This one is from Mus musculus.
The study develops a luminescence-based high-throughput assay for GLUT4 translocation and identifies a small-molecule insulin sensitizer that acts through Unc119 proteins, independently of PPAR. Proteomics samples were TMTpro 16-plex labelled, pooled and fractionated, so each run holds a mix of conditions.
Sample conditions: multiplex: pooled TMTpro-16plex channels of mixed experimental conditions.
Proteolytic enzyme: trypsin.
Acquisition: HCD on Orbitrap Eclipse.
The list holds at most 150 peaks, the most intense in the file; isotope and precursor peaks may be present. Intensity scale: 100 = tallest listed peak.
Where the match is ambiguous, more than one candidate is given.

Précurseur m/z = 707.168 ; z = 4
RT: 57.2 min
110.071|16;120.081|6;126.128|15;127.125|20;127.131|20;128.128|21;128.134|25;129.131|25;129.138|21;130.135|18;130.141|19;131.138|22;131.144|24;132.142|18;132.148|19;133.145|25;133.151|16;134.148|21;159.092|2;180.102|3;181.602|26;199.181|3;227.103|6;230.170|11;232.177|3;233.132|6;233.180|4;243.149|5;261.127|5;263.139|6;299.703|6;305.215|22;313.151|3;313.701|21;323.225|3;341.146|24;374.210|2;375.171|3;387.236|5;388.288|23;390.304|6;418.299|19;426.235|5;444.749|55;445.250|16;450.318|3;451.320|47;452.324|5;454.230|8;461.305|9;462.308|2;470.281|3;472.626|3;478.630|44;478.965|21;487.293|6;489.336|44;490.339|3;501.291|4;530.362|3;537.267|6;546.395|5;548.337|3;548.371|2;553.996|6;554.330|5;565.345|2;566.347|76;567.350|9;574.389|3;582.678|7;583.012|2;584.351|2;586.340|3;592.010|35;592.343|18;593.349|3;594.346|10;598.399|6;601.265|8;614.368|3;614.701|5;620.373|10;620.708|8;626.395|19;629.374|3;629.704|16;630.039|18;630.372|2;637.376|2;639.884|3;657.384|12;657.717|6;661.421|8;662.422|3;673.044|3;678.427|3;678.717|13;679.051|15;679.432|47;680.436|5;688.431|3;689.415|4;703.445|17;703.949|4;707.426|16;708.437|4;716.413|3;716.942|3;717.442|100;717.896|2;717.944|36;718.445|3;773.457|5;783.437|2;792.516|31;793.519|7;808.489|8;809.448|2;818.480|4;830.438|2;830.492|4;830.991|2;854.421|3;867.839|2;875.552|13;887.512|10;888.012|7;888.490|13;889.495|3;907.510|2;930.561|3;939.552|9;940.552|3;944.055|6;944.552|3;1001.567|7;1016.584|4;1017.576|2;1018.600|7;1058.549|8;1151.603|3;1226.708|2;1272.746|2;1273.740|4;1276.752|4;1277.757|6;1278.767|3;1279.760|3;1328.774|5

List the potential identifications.
[TMTpro]-IAHFDLK[TMTpro]PENIM[Oxidation]LLDK[TMTpro] (0.99)

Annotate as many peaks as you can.
110.071 [imm H]; 120.081 [imm F]; 126.128 [reporter ion]; 127.125 [reporter ion]; 127.131 [reporter ion]; 128.128 [reporter ion]; 128.134 [reporter ion]; 129.131 [reporter ion]; 129.138 [reporter ion]; 130.135 [reporter ion]; 130.141 [reporter ion]; 131.138 [reporter ion]; 131.144 [reporter ion]; 132.142 [reporter ion]; 132.148 [reporter ion]; 133.145 [reporter ion]; 133.151 [reporter ion]; 134.148 [reporter ion]; 227.103 [internal-PE]; 233.132 [internal-IM[Oxidation]-CO]; 261.127 [internal-IM[Oxidation]]; 305.215 [tag ion]; 313.701 [b3++]; 341.146 [internal-PEN]; 374.210 [internal-IM[Oxidation]L]; 375.171 [internal-NIM[Oxidation]]; 387.236 [b4++]; 390.304 [a1+]; 418.299 [b1+]; 444.749 [b5++]; 445.250 [b5++ M+1]; 451.320 [y1+]; 452.324 [y1+ M+1]; 454.230 [internal-PENI]; 470.281 [y5++]; 478.630 [b7+++]; 478.965 [b7+++ M+1]; 487.293 [internal-IM[Oxidation]LL]; 489.336 [b2+]; 490.339 [b2+ M+1]; 501.291 [b6++]; 530.362 [internal-K[TMTpro]P]; 546.395 [internal-LK[TMTpro]]; 548.337 [y2-H2O+]; 553.996 [b9+++]; 554.330 [b9+++ M+1]; 566.347 [y2+]; 567.350 [y2+ M+1]; 592.010 [b10+++]; 592.343 [b10+++ M+1]; 598.399 [a3+]; 601.265 [internal-PENIM[Oxidation]]; 626.395 [b3+]; 629.704 [b11+++]; 630.039 [b11+++ M+1]; 630.372 [b11+++ M+2]; 661.421 [y3-H2O+]; 662.422 [y3-H2O+ M+1]; 678.717 [b12+++]; 679.051 [b12+++ M+1]; 679.432 [y3+]; 680.436 [y3+ M+1]; 716.413 [b13+++]; 717.442 [b7++]; 717.944 [b7++ M+1]; 718.445 [b7++ M+2]; 773.457 [b4+]; 792.516 [y4+]; 793.519 [y4+ M+1]; 808.489 [internal-FDLK[TMTpro]]; 830.492 [b9++]; 830.991 [b9++ M+1]; 875.552 [y5-CH4SO+]; 887.512 [b10++]; 888.012 [b10++ M+1]; 888.490 [b5+]; 889.495 [b5+ M+1]; 939.552 [y5+]; 940.552 [y5+ M+1]; 944.055 [b11++]; 944.552 [b11++ M+1]; 1001.567 [b6+]; 1328.774 [y9-CH4SO+]

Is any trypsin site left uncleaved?
No site was missed.

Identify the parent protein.
Death-associated protein kinase 2 (Dapk2, Q8VDF3), residues 145 to 160 (not unique: other genes encoding it, 1).